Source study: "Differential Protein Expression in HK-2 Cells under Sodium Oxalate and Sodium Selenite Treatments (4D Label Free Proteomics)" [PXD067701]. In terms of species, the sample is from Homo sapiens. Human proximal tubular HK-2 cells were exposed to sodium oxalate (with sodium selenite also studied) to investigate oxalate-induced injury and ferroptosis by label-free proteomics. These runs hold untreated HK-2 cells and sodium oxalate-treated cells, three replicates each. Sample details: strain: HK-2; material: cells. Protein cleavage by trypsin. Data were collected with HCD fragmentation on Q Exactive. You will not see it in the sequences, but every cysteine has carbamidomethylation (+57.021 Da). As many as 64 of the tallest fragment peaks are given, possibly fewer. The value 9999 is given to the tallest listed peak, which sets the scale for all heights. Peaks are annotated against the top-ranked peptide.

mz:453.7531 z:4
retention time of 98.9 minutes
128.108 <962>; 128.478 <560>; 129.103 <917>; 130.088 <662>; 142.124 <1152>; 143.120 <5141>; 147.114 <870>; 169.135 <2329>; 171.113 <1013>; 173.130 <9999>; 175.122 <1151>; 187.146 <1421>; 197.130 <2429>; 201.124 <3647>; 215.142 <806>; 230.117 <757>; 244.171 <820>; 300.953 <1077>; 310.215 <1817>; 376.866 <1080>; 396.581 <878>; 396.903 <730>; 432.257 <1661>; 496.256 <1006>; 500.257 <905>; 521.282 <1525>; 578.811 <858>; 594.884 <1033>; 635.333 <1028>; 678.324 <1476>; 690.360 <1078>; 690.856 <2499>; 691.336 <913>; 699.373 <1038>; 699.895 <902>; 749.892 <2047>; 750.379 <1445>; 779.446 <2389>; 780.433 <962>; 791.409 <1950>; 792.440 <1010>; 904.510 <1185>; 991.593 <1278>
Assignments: 175.122 = y1+; 432.257 = y3+; 678.324 = y5+; 791.409 = y6+; 521.282 = y8++; 635.333 = y10++; 699.373 = y11++; 749.892 = y12++; 500.257 = y12+++; 201.124 = b2+; 690.856 = b12++; 690.360 = y11-H2O++; 173.130 = a2+
Peptide call: SILTQIDHILMDKER
P(correct): 0.99
Alternative assignments: none
PTMs: none
Precursor mass error: +12.2 ppm
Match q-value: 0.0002
Species: Homo sapiens
Order not fixed by the main ion series: S1-I2, I6-D7, H8-I9, M11-D12, K13-E14